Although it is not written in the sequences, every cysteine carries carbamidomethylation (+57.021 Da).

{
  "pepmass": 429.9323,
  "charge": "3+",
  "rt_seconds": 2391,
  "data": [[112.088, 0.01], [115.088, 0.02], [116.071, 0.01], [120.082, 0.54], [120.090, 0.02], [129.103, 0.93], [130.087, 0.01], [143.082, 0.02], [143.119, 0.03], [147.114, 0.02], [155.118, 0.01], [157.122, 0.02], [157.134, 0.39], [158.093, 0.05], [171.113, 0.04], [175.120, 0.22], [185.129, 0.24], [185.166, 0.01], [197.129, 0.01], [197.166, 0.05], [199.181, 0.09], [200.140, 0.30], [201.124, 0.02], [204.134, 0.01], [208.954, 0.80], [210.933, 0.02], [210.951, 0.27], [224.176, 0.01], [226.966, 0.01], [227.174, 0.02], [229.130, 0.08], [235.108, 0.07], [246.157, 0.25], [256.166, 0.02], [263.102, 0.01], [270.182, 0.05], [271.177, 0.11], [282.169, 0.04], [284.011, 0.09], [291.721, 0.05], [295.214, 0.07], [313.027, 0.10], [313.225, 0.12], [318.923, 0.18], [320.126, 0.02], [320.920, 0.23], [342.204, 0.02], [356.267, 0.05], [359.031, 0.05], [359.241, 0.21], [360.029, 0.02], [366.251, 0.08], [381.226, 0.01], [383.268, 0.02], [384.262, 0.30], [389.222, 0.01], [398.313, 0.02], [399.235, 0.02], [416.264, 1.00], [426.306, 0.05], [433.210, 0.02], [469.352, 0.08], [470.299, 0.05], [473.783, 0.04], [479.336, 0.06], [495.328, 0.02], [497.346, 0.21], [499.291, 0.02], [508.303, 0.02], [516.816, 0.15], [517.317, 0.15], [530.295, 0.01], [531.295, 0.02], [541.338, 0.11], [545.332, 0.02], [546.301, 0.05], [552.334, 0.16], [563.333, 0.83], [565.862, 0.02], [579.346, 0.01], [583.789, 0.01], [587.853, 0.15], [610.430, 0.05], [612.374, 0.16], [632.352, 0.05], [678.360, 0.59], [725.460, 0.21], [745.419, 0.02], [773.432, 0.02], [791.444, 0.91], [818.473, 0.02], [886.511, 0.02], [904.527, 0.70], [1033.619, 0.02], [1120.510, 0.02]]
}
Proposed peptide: [+43.0058]-LVKIIDFGLAR (99%)
Modifications: carbamylation on the N-terminus
Chemical formula: C60H102N16O15
Precursor error: +3.1 ppm
Intensity explained: 70%
Source protein: Myosin light chain kinase 2, skeletal/cardiac muscle (MYLK2, Q9H1R3)
Position in protein: 421-431
Species: Homo sapiens
Observed mass: 1286.775 Da
Peak assignments: 112.088 -> Imm-R-NH3; 120.082 -> Imm-F; 129.103 -> a1; 143.119 -> internal-GL-CO; 157.134 -> internal-LA-CO; 158.093 -> y1-NH3; 171.113 -> internal-GL; 175.120 -> y1; 185.129 -> internal-LA; 199.181 -> internal-II-CO; 227.174 -> internal-II; 229.130 -> y2-NH3; 235.108 -> internal-DF-CO; 246.157 -> y2; 256.166 -> b2; 263.102 -> internal-DF; 282.169 -> y5^2; 320.126 -> internal-DFG; 342.204 -> internal-IID; 356.267 -> a3; 359.241 -> y3; 366.251 -> b3-H2O; 384.262 -> b3; 389.222 -> internal-FGLA; 399.235 -> y4-NH3; 416.264 -> y4; 433.210 -> internal-IDFG; 469.352 -> a4; 470.299 -> internal-KIID; 479.336 -> b4-H2O; 497.346 -> b4; 508.303 -> y9-NH3^2; 516.816 -> y9^2; 517.317 -> y9^2+i; 546.301 -> y5-NH3; 563.333 -> y5; 610.430 -> b5; 678.360 -> y6; 725.460 -> b6; 773.432 -> y7-H2O; 791.444 -> y7; 886.511 -> y8-H2O; 904.527 -> y8

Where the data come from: Sample from Homo sapiens. Tandem mass spectra were obtained by HCD.